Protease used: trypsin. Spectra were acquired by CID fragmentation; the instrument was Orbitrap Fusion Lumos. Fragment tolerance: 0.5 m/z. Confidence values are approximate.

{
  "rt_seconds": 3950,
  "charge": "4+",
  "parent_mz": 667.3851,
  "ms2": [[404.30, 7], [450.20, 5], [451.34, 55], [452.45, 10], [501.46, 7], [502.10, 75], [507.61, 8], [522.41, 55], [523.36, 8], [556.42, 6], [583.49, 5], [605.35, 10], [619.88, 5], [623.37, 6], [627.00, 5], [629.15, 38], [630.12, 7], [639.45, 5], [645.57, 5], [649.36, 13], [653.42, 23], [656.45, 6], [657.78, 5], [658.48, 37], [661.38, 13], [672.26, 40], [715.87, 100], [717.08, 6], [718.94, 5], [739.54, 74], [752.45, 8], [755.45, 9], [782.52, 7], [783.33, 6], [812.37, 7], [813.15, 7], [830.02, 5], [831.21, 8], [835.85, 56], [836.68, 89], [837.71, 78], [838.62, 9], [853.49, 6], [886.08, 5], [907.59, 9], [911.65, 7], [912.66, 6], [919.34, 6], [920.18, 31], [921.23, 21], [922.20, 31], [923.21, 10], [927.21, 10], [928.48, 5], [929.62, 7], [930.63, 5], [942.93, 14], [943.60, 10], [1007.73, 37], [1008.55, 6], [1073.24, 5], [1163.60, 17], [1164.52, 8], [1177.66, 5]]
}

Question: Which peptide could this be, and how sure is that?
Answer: [+304.2071]-VPTK[+304.2071]RPTDYFAEMAK[+304.2071]
Certainty: 0.99

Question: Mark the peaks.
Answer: [(451.34, "y1"), (522.41, "y2"), (653.42, "y3"), (782.52, "y4"), (853.49, "y5"), (1163.60, "y7"), (755.45, "y14^3"), (404.30, "b1"), (501.46, "b2"), (752.45, "b8^2"), (502.10, "b8^3"), (907.59, "b10^2"), (942.93, "b11^2"), (629.15, "b11^3"), (1007.73, "b12^2"), (672.26, "b12^3"), (1073.24, "b13^2"), (715.87, "b13^3"), (452.45, "y1 iso1"), (523.36, "y2 iso1"), (1164.52, "y7 iso1")]